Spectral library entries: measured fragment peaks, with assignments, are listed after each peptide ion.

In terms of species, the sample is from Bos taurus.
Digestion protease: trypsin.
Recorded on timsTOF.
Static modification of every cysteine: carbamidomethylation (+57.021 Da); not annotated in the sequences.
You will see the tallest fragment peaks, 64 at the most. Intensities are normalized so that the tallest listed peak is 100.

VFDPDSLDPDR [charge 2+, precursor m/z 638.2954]
292.125 ... 16
300.118 ... 7 "int. PDS"
328.104 ... 4
328.122 ... 11
362.167 ... 8 "b3"
381.181 ... 9
387.197 ... 32 "y3"
418.267 ... 8
432.174 ... 6
457.708 ... 7 "y8^2"
458.811 ... 6
459.218 ... 6 "b4"
460.157 ... 12
497.703 ... 11
502.226 ... 22 "y4"
508.651 ... 9
514.647 ... 9
523.096 ... 9
528.230 ... 9 "int. PDSLD"
529.229 ... 19
531.289 ... 4
548.677 ... 4
555.284 ... 9
561.656 ... 7
574.182 ... 6
576.823 ... 11
583.757 ... 10
593.729 ... 4
604.333 ... 5
608.339 ... 8
615.308 ... 10 "y5"
616.251 ... 11
622.297 ... 6
625.348 ... 8
627.250 ... 9
641.163 ... 7
643.248 ... 7
661.276 ... 6 "b6"
665.207 ... 4
684.462 ... 5
702.336 ... 57 "y6"
702.354 ... 10
722.339 ... 7
746.172 ... 7
812.406 ... 6
813.369 ... 6
817.364 ... 6 "y7"
859.477 ... 5
878.368 ... 4
889.480 ... 7
896.412 ... 10 "y8-18"
904.493 ... 7
914.415 ... 100 "y8"
918.432 ... 8
984.440 ... 4
989.378 ... 4
1012.430 ... 4 "y9-17"
1029.444 ... 50 "y9"
1034.485 ... 8
1057.523 ... 5
1063.527 ... 4
1176.518 ... 7 "y10"
1180.523 ... 8
1243.350 ... 5
Reliability: firm, 99%

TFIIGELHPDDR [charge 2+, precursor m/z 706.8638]
221.126 ... 10 "a2"
222.133 ... 11
249.122 ... 12 "b2"
250.120 ... 13
256.169 ... 12
343.232 ... 11
365.002 ... 9
373.221 ... 11
409.252 ... 13
417.169 ... 14
424.718 ... 18
438.212 ... 9
441.262 ... 10
475.287 ... 8 "b4"
476.994 ... 7
481.828 ... 12
485.191 ... 5 "y4-17"
502.222 ... 47 "y4"
510.754 ... 10
514.302 ... 9 "b5-18"
516.287 ... 12
517.251 ... 13 "y9-18^2"
519.726 ... 11
525.265 ... 10
525.675 ... 14
573.276 ... 10
579.727 ... 6
581.328 ... 10
582.798 ... 30 "y10^2"
595.667 ... 10
598.322 ... 6
601.827 ... 10
601.853 ... 7
606.706 ... 5
611.322 ... 6
611.679 ... 6
615.756 ... 7
621.271 ... 9 "y5-18"
623.253 ... 6
633.357 ... 16 "a6"
639.284 ... 11 "y5"
643.348 ... 9 "b6-18"
644.340 ... 10
660.905 ... 6
661.357 ... 9 "b6"
683.205 ... 7
750.382 ... 6
752.375 ... 7 "y6"
764.324 ... 7
775.444 ... 8
881.401 ... 6 "y7"
888.384 ... 6
911.499 ... 16 "b8"
915.231 ... 10
918.541 ... 6
938.431 ... 100 "y8"
940.406 ... 7
1034.475 ... 9 "y9-17"
1051.520 ... 34 "y9"
1125.576 ... 7
1145.542 ... 10
1164.596 ... 27 "y10"
1313.571 ... 8
1412.704 ... 60 "prec"
Reliability: firm, 99%

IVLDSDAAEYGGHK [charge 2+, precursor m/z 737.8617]
201.123 ... 8
213.159 ... 5 "b2"
266.157 ... 5
274.101 ... 6 "int. SDA"
326.244 ... 6 "b3"
328.187 ... 6 "int. VLD"
330.161 ... 9
346.086 ... 7
385.174 ... 5
389.132 ... 5 "int. DSDA"
396.156 ... 5
398.215 ... 11 "y4"
398.256 ... 5
408.192 ... 5 "y8-17^2"
415.215 ... 5 "int. VLDS"
431.169 ... 11
431.183 ... 8
441.270 ... 8 "b4"
443.243 ... 5
472.149 ... 7
477.162 ... 5
502.206 ... 9
506.931 ... 6
508.726 ... 5 "y10-18^2"
516.262 ... 6
517.726 ... 11 "y10^2"
550.698 ... 8
560.273 ... 8
561.276 ... 45 "y5"
622.772 ... 16 "y12-18^2"
631.773 ... 13
632.287 ... 12
632.788 ... 17
637.248 ... 5
639.732 ... 5
643.323 ... 11 "b6"
672.314 ... 15 "y6-18"
674.303 ... 10
674.812 ... 8
681.815 ... 6
682.319 ... 12
688.847 ... 11
690.320 ... 40 "y6"
720.344 ... 10
722.318 ... 7
729.871 ... 5
756.296 ... 5
761.348 ... 19 "y7"
832.398 ... 17 "y8"
848.294 ... 7
866.313 ... 5
947.432 ... 19 "y9"
1033.500 ... 5
1034.456 ... 20 "y10"
1035.454 ... 21 "y10 M+1"
1117.471 ... 7
1120.513 ... 9
1132.462 ... 5 "y11-17"
1149.404 ... 5
1149.478 ... 34 "y11"
1149.509 ... 7
1199.538 ... 7
1262.561 ... 100 "y12"
1474.709 ... 32 "prec"
Reliability: firm, 99%

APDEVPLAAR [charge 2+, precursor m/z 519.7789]
286.151 ... 8
304.166 ... 9
345.146 ... 8
364.445 ... 15
375.652 ... 12
380.620 ... 9
385.658 ... 10
389.142 ... 8
390.714 ... 11
392.162 ... 10
397.620 ... 10
398.624 ... 22
401.122 ... 8
403.617 ... 12
413.171 ... 23 "b4"
413.201 ... 15
413.626 ... 15
414.620 ... 12
422.233 ... 11
426.137 ... 13
430.273 ... 11 "y4"
432.736 ... 9
433.628 ... 9
441.186 ... 11
444.131 ... 20
450.757 ... 10
453.996 ... 10
455.631 ... 13
460.073 ... 13
463.177 ... 12
464.936 ... 11
466.220 ... 9
466.312 ... 8
469.141 ... 16
471.743 ... 9
482.635 ... 13
484.244 ... 18
484.257 ... 13 "y9^2"
486.088 ... 9
487.248 ... 13
489.063 ... 11
489.650 ... 9
499.649 ... 10
508.170 ... 8
511.073 ... 9
513.223 ... 11
526.222 ... 10
527.327 ... 69 "y5"
562.189 ... 9
564.302 ... 9
584.904 ... 11
621.235 ... 8
623.367 ... 8
626.401 ... 8 "y6"
674.303 ... 8
755.428 ... 10 "y7"
828.428 ... 8
837.429 ... 11
855.274 ... 10
861.473 ... 12
870.462 ... 100 "y8"
910.435 ... 8
924.465 ... 9
981.264 ... 11
Reliability: firm, 99%

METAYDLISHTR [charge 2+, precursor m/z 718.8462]
231.097 ... 13
261.087 ... 24 "b2"
270.112 ... 15
276.164 ... 16 "y2"
290.171 ... 16
316.166 ... 12
318.112 ... 19
337.155 ... 13
341.242 ... 12
362.137 ... 13 "b3"
375.223 ... 16
379.806 ... 13
393.189 ... 16
393.728 ... 12
401.182 ... 13
406.189 ... 13
417.166 ... 12
421.214 ... 19
421.755 ... 11
442.731 ... 19
450.743 ... 12
451.747 ... 13
469.216 ... 11
481.704 ... 13
500.253 ... 98 "y4"
503.814 ... 15
505.758 ... 15
511.247 ... 23
529.278 ... 12 "y9-18^2"
529.835 ... 11
530.797 ... 11
534.745 ... 23
539.282 ... 11
539.833 ... 13
545.206 ... 13
546.248 ... 15
560.295 ... 14
568.290 ... 11
580.245 ... 13
582.832 ... 18
589.306 ... 19
609.913 ... 11
613.333 ... 49 "y5"
652.815 ... 16
654.851 ... 15
658.291 ... 17
663.289 ... 12
710.838 ... 19
711.261 ... 13 "b6"
726.418 ... 40 "y6"
761.393 ... 22
763.412 ... 17
783.511 ... 14
788.433 ... 14
825.445 ... 35
841.445 ... 100 "y7"
903.426 ... 13
924.465 ... 61
1004.516 ... 60 "y8"
1005.492 ... 11
1075.540 ... 13 "y9"
1076.547 ... 16 "y9 M+1"
1174.133 ... 11
1176.598 ... 16 "y10"
Reliability: firm, 99%

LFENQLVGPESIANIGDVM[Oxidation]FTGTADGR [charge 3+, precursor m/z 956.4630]
325.062 ... 7
339.163 ... 6 "y7^2"
387.171 ... 6
418.205 ... 10 "y4"
419.165 ... 6
519.246 ... 6 "y5"
520.255 ... 8
536.609 ... 8
538.232 ... 7
550.293 ... 6
576.272 ... 16 "y6"
599.298 ... 6
621.776 ... 8 "y12^2"
632.304 ... 19 "b5"
635.307 ... 7
641.325 ... 6
656.332 ... 8
669.318 ... 17 "y13-18^2"
677.320 ... 24 "y7"
680.358 ... 11
700.387 ... 6
709.375 ... 7
717.389 ... 10 "a6"
731.371 ... 8
735.828 ... 8
745.384 ... 33 "b6"
768.393 ... 8
770.854 ... 17 "y15^2"
782.395 ... 10
791.324 ... 7
805.418 ... 9
807.374 ... 6 "y8-17"
824.383 ... 37 "y8"
827.425 ... 37 "b7-17"
839.423 ... 14
842.436 ... 6
844.451 ... 99 "b7"
880.287 ... 6
882.472 ... 11
891.420 ... 7
901.479 ... 11 "b8"
904.465 ... 6
922.715 ... 8
929.789 ... 6
943.607 ... 7
950.465 ... 6 "prec-18^3"
954.457 ... 7
971.417 ... 33 "y9"
975.454 ... 6 "y19-17^2"
1013.330 ... 7
1053.989 ... 10
1070.490 ... 7 "y10"
1119.043 ... 8
1185.517 ... 9 "y11"
1214.592 ... 6 "b11"
1215.600 ... 8 "b11 M+1"
1242.530 ... 43 "y12"
1244.538 ... 23
1328.675 ... 10
1625.848 ... 40 "b15"
2023.924 ... 100 "y20"
2124.008 ... 20
2293.089 ... 14
2867.365 ... 16 "prec"
Reliability: firm, 99%